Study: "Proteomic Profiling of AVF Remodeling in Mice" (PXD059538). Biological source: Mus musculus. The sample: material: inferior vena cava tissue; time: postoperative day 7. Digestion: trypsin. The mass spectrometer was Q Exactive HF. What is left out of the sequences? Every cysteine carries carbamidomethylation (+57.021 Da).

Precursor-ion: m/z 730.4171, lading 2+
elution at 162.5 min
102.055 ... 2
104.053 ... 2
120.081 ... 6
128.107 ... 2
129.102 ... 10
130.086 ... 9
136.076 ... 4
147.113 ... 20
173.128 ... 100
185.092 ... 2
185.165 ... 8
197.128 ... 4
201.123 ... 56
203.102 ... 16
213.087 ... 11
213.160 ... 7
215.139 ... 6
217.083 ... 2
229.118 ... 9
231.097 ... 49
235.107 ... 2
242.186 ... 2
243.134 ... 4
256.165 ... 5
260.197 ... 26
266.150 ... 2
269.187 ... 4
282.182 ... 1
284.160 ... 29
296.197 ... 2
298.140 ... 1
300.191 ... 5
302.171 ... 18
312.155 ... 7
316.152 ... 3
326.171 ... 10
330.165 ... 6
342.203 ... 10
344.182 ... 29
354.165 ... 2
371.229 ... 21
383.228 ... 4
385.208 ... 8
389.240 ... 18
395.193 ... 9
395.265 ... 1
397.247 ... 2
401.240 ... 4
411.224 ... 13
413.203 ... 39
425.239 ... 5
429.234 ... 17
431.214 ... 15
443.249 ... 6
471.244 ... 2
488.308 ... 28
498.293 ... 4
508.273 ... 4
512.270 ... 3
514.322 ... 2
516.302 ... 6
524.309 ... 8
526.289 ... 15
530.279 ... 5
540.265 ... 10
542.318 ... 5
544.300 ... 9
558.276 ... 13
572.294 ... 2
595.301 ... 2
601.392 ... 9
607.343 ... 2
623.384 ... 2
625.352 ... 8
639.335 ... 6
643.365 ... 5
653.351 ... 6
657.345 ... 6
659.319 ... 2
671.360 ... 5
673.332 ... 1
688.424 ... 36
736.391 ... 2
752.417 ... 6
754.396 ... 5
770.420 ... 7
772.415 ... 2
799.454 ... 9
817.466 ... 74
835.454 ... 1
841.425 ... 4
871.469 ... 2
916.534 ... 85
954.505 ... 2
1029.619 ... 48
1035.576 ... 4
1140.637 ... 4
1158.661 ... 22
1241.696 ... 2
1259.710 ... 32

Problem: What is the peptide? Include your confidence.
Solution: SLTELVESIVEIK - secure, 99%

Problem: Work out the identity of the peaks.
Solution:
| m/z | ion |
|---|---|
| 147.11 | y1 |
| 260.20 | y2 |
| 389.24 | y3 |
| 488.31 | y4 |
| 601.39 | y5 |
| 688.42 | y6 |
| 817.47 | y7 |
| 916.53 | y8 |
| 1029.62 | y9 |
| 1158.66 | y10 |
| 1259.71 | y11 |
| 201.12 | b2 |
| 302.17 | b3 |
| 431.21 | b4 |
| 544.30 | b5 |
| 643.37 | b6 |
| 772.42 | b7 |
| 129.10 | y1-18 |
| 130.09 | y1-17 |
| 242.19 | y2-18 |
| 371.23 | y3-18 |
| 799.45 | y7-18 |
| 1241.70 | y11-18 |
| 284.16 | b3-18 |
| 413.20 | b4-18 |
| 526.29 | b5-18 |
| 625.35 | b6-18 |
| 754.40 | b7-18 |
| 841.43 | b8-18 |
| 954.51 | b9-18 |
| 173.13 | a2 |
| 516.30 | a5 |
| 185.17 | internal LV-28 |
| 197.13 | internal LT-18 |
| 203.10 | internal TE-28 |
| 213.09 | internal TE-18 |
| 213.16 | internal LV |
| 215.14 | internal LT |
| 217.08 | internal ES |
| 229.12 | internal VE |
| 231.10 | internal TE |
| 243.13 | internal EL |
| 282.18 | internal SIV-18 |
| 298.14 | internal VES-18 |
| 300.19 | internal SIV |
| 312.16 | internal ESI-18 |
| 316.15 | internal VES |
| 326.17 | internal LTE-18 |
| 330.17 | internal ESI |
| 342.20 | internal ELV |
| 344.18 | internal LTE |
| 429.23 | internal LVES |
| 443.25 | internal TELV |
| 471.24 | internal ELVE |
| 102.06 | Imm-E |